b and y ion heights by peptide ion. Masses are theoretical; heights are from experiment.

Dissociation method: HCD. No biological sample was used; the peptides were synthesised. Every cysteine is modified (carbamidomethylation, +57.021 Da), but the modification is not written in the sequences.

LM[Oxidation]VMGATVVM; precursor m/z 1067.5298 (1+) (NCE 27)
261.1267 53 b2
360.1952 100 b3
619.2942 72 b6
720.3419 85 b7
819.4103 96 b8
918.4787 66 b9

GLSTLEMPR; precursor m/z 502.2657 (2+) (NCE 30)
171.1128 32 b2
175.1190 11 y1
258.1448 12 b3
272.1717 19 y2
323.1731 15 y5^2
359.1925 2 b4
373.6969 1 y6^2
403.2122 36 y3
532.2548 75 y4
645.3389 63 y5
746.3865 45 y6
833.4186 100 y7

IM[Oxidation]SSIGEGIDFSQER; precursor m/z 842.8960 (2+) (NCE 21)
175.1190 6 y1
261.1267 36 b2
304.1616 3 y2
348.1588 13 b3
432.2201 4 y3
435.1908 15 b4
519.2521 14 y4
548.2748 21 b5
605.2963 4 b6
666.3206 12 y5
712.8362 7 y13^2
734.3389 12 b7
781.3475 33 y6
786.3539 17 y14^2
791.3604 5 b8
894.4316 11 y7
904.4445 12 b9
951.4531 47 y8
1019.4714 6 b10
1080.4956 15 y9
1137.5171 100 y10
1166.5398 6 b11
1250.6012 21 y11
1253.5718 2 b12
1337.6332 12 y12
1424.6652 65 y13
1510.6730 3 b14

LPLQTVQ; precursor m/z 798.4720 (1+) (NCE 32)
147.0764 53 y1
211.1441 90 b2
246.1448 18 y2
324.2282 47 b3
452.2867 100 b4
475.2511 24 y4
553.3344 53 b5
652.4028 39 b6
685.3879 33 y6

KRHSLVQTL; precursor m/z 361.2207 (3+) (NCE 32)
132.1019 91 y1
211.6348 6 b3^2
233.1496 31 y2
255.1508 13 b4^2
285.2033 12 b2
311.6928 100 b5^2
361.2270 86 b6^2
422.2623 14 b3
425.2563 22 b7^2
509.2943 19 b4
622.3784 75 b5
721.4468 43 b6
849.5054 9 b7

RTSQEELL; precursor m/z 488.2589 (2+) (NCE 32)
132.1019 20 y1
237.1270 1 b4^2
245.1860 10 y2
258.1561 2 b2
301.6483 3 b5^2
345.1881 3 b3
366.1696 1 b6^2
473.2467 13 b4
602.2892 29 b5
731.3318 100 b6
844.4159 26 b7

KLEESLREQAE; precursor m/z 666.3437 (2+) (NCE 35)
148.0604 26 y1
219.0975 19 y2
242.1863 39 b2
371.2289 19 b3
493.2693 6 b8^2
500.2715 6 b4
557.2986 23 b9^2
592.8171 16 b10^2
632.2998 16 y5
745.3839 13 y6
832.4159 45 y7
961.4585 52 y8
985.5313 6 b8
1090.5011 100 y9
1203.5852 13 y10

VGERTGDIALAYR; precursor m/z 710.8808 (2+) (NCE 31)
157.0972 4 b2
175.1190 42 y1
286.1397 3 b3
338.1823 7 y2
409.2194 10 y3
414.7141 1 b8^2
442.2408 13 b4
450.2327 6 b9^2
506.7747 4 b10^2
522.3035 6 y4
542.2933 3 b11^2
543.2885 2 b5
568.3146 35 y10^2
593.3406 12 y5
600.3100 2 b6
632.8359 2 y11^2
661.3466 3 y12^2
706.4246 100 y6
715.3369 93 b7
821.4516 4 y7
828.4210 6 b8
878.4730 16 y8
899.4581 18 b9
979.5208 26 y9
1012.5422 14 b10
1083.5793 19 b11
1246.6426 12 b12
1264.6644 4 y11

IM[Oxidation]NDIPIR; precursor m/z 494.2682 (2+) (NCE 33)
175.1190 15 y1
261.1267 14 b2
288.2030 3 y2
375.1697 3 b3
385.2558 76 y3
437.7262 7 y7^2
490.1966 13 b4
498.3398 72 y4
613.3668 22 y5
727.4097 100 y6
874.4451 25 y7

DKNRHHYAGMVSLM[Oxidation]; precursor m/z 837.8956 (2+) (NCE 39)
166.0532 100 y1
244.1292 7 b2
279.1373 31 y2
358.1721 4 b3
366.1693 11 y3
465.2378 3 y4
476.2308 25 b7^2
511.7494 23 b8^2
514.2732 18 b4
540.2601 70 b9^2
605.7803 54 b10^2
651.3322 17 b5
655.3146 19 b11^2
698.8306 11 b12^2
788.3911 23 b6
951.4543 9 b7
1022.4915 6 b8
1079.5129 8 b9
1210.5535 7 b10

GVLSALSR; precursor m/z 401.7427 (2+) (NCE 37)
157.0972 23 b2
175.1190 27 y1
262.1510 9 y2
270.1812 2 b3
375.2350 15 y3
446.2722 33 y4
533.3042 100 y5
628.3665 8 b7
646.3882 54 y6